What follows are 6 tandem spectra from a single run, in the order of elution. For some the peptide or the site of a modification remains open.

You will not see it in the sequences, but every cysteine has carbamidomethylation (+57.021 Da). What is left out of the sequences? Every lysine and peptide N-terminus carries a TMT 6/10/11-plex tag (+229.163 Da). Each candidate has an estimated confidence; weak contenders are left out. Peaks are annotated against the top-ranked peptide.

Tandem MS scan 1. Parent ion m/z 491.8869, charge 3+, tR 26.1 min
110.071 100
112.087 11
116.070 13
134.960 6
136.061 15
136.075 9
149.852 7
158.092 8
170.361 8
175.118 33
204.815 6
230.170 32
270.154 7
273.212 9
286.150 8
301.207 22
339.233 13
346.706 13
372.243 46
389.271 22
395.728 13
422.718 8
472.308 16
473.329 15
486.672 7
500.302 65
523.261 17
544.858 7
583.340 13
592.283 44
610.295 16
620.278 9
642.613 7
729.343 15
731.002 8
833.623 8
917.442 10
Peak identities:
| m/z | ion |
|---|---|
| 175.118 | y1 +R |
| 523.261 | y4 +GYQ |
| 301.207 | b1 +A |
| 372.243 | b2 +A |
| 500.302 | b3 +Q |
| 158.092 | y1-NH3 |
| 286.150 | y2-NH3 |
| 592.283 | y5-H3PO4 |
| 729.343 | y6-H3PO4 |
| 583.340 | b4-CH4SO |
| 273.212 | a1 |
| 472.308 | a3 |
| 110.071 | imm. H |
| 112.087 | imm. R-NH3 |
| 136.075 | imm. Y |
| 230.170 | whole tag |
Leading candidate: AAQM[Oxidation]HS[Phospho]GYQR
Confidence: confident, 99%
Molecular formula: C55[13C]4H94N18[15N]O21PS
Share of listed intensity explained: 67%
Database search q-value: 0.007
Residues whose order the peaks leave open: M4-S6, G7-Q9

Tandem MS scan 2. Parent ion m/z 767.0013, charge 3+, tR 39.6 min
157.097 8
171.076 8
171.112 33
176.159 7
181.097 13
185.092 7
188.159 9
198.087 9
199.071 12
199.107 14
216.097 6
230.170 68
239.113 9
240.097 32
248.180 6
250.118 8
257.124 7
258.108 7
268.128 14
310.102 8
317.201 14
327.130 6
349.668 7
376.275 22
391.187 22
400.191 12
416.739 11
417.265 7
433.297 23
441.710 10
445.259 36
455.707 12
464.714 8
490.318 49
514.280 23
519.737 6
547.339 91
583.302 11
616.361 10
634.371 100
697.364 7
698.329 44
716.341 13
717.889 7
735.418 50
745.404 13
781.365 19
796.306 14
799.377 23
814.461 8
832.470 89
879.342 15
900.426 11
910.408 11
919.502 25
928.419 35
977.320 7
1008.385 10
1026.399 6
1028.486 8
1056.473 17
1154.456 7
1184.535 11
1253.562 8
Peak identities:
| m/z | ion |
|---|---|
| 376.275 | y1 +K |
| 433.297 | y2 +G |
| 490.318 | y3 +G |
| 547.339 | y4 +G |
| 634.371 | y5 +S |
| 735.418 | y6 +T |
| 832.470 | y7 +P |
| 416.739 | y7^2+ |
| 919.502 | y8 +S |
| 317.201 | b1 +S |
| 445.259 | b2 +Q |
| 616.361 | y5-H2O |
| 814.461 | y7-H2O |
| 514.280 | b3-H3PO4 |
| 716.341 | b5-H3PO4 |
| 796.306 | b5-H2O |
| 977.320 | b6-H2O |
| 1026.399 | b7-H3PO4 |
| 1154.456 | b8-H3PO4 |
| 417.265 | a2 |
| 157.097 | int. SP-CO |
| 171.112 | int. PT-CO |
| 181.097 | int. PT-H2O |
| 185.092 | int. SP |
| 198.087 | int. QS-H2O |
| 199.107 | int. PT |
| 216.097 | int. QS |
| 240.097 | int. EQ-H2O |
| 257.124 | int. QQ |
| 258.108 | int. EQ |
| 230.170 | whole tag |
Leading candidate: SQS[Phospho]SDT[Phospho]EQQSPTSGGGK
Confidence: tentative, 50%
Lower-ranked matches: SQS[Phospho]S[Phospho]DTEQQSPTSGGGK (doubtful, 35%); SQSS[Phospho]DT[Phospho]EQQSPTSGGGK (doubtful, 15%)
The doubt is over which residue is modified.

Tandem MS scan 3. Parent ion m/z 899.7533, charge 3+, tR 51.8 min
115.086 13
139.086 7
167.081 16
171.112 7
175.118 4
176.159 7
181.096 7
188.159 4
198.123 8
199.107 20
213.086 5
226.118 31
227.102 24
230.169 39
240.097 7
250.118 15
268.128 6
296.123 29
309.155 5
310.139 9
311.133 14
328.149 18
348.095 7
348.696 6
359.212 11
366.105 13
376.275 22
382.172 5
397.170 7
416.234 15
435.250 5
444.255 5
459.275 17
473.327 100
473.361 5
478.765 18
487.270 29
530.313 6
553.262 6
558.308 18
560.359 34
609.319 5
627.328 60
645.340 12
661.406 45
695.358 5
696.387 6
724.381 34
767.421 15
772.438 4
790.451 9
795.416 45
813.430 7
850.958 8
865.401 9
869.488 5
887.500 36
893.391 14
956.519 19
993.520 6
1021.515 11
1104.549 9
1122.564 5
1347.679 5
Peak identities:
| m/z | ion |
|---|---|
| 376.275 | y1 +K |
| 473.327 | y2 +P |
| 560.359 | y3 +S |
| 661.406 | y4 +T |
| 790.451 | y5 +E |
| 887.500 | y6 +P |
| 444.255 | y6^2+ |
| 359.212 | b1 +E |
| 416.234 | b2 +G |
| 487.270 | b3 +A |
| 558.308 | b4 +A |
| 893.391 | b7 +S[Phospho]PA |
| 772.438 | y5-H2O |
| 869.488 | y6-H2O |
| 435.250 | y6-H2O^2+ |
| 956.519 | y7-H3PO4 |
| 478.765 | y7-H3PO4^2+ |
| 627.328 | b5-H3PO4 |
| 724.381 | b6-H3PO4 |
| 795.416 | b7-H3PO4 |
| 1021.515 | b9-H3PO4 |
| 1122.564 | b10-H3PO4 |
| 1347.679 | b12-H3PO4 |
| 459.275 | a3 |
| 530.313 | a4 |
| 865.401 | a7 |
| 171.112 | int. TP-CO |
| 181.096 | int. TP-H2O |
| 198.123 | int. PQ-CO |
| 199.107 | int. TP |
| 226.118 | int. PQ |
| 227.102 | int. PE |
| 310.139 | int. PET-H2O |
| 328.149 | int. PET |
| 348.095 | int. PTS[Phospho]-H2O |
| 366.105 | int. PTS[Phospho] |
| 553.262 | int. PETPQ |
| 230.169 | whole tag |
Leading candidate: EGAAS[Phospho]PAPETPQPTS[Phospho]PETSPK
Confidence: tentative, 55%
Lower-ranked matches: EGAASPAPET[Phospho]PQPTS[Phospho]PETSPK (tentative, 40%)
The doubt is over which residue is modified.

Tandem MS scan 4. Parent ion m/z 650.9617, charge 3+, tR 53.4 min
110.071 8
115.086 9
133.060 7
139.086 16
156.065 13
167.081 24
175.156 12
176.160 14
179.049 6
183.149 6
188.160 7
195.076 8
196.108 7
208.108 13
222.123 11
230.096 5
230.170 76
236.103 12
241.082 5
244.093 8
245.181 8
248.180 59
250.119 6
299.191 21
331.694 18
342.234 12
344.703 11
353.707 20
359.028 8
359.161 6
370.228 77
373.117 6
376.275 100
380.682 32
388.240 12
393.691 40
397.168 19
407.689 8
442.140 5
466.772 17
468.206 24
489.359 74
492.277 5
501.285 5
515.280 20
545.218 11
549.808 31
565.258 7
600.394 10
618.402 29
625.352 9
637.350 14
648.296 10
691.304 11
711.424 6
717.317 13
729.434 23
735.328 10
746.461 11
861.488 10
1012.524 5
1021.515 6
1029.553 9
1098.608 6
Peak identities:
| m/z | ion |
|---|---|
| 376.275 | y1 +K |
| 489.359 | y2 +I |
| 245.181 | y2^2+ |
| 618.402 | y3 +E |
| 746.461 | y4 +Q |
| 861.488 | y5 +D |
| 1021.515 | y6 +C |
| 397.168 | b1 +S[Phospho] |
| 468.206 | b2 +A |
| 565.258 | b3 +P |
| 600.394 | y3-H2O |
| 729.434 | y4-NH3 |
| 370.228 | b2-H3PO4 |
| 648.296 | b4-H2O |
| 735.328 | b5-H3PO4 |
| 373.117 | int. PCD |
| 230.170 | whole tag |
Leading candidate: S[Phospho]APTS[Phospho]PCDQEIK
Confidence: leaning, 65%
Lower-ranked matches: S[Phospho]APT[Phospho]SPCDQEIK (doubtful, 30%)
The doubt is over which residue is modified.

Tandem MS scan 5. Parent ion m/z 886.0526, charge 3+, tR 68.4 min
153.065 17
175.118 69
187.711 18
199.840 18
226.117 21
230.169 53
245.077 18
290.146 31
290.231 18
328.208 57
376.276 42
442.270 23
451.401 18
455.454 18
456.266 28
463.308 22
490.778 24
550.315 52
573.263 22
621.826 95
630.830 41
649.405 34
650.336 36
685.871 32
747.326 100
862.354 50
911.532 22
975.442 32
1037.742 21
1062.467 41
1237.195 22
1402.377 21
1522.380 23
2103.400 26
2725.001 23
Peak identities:
| m/z | ion |
|---|---|
| 175.118 | y1 +R |
| 290.146 | y2 +D |
| 573.263 | y5 +GPE |
| 747.326 | y7 +SS |
| 862.354 | y8 +D |
| 975.442 | y9 +L |
| 328.208 | b4-H3PO4^2+ |
| 911.532 | b6-H3PO4 |
| 456.266 | b6-H3PO4^2+ |
| 630.830 | b9-H3PO4^2+ |
| 245.077 | int. ED |
| 230.169 | whole tag |
Leading candidate: RTVS[Phospho]QQSFDGVS[Phospho]LDSSGPEDR
Confidence: tentative, 55%
Lower-ranked matches: RTVS[Phospho]QQS[Phospho]FDGVSLDSSGPEDR (doubtful, 20%); RT[Phospho]VSQQSFDGVS[Phospho]LDSSGPEDR (doubtful, 10%)
The doubt is over which residue is modified.

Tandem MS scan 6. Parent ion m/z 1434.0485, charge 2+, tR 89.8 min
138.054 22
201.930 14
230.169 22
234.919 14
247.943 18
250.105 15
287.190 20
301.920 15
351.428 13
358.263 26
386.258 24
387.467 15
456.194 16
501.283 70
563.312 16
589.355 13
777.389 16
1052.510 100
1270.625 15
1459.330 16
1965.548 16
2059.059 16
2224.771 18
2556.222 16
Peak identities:
| m/z | ion |
|---|---|
| 563.312 | y5 |
| 1052.510 | y9 |
| 287.190 | b1 +G |
| 386.258 | b2 +V |
| 501.283 | b3 +D |
| 777.389 | b5 +FE |
| 358.263 | a2 |
| 230.169 | whole tag |
Leading candidate: GVDFES[Phospho]S[Phospho]EDDDDDPFMNTSSLR
Confidence: fairly confident, 90%
Molecular formula: C109[13C]4H170N27[15N]O53P2S
Share of listed intensity explained: 54%
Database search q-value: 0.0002
Residues whose order the peaks leave open: F4-E5, S6-D13, P14-N17, T18-R22

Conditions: Sample: Homo sapiens. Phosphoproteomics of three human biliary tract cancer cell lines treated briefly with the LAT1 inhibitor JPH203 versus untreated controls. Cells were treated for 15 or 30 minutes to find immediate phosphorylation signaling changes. Sample details: material: biliary tract cancer cells; strain: KKU-100; time: 30 min; extract: Fe(III)-IMAC phosphopeptide enrichment. Enzyme used for proteolysis: trypsin. The instrument used was Q Exactive.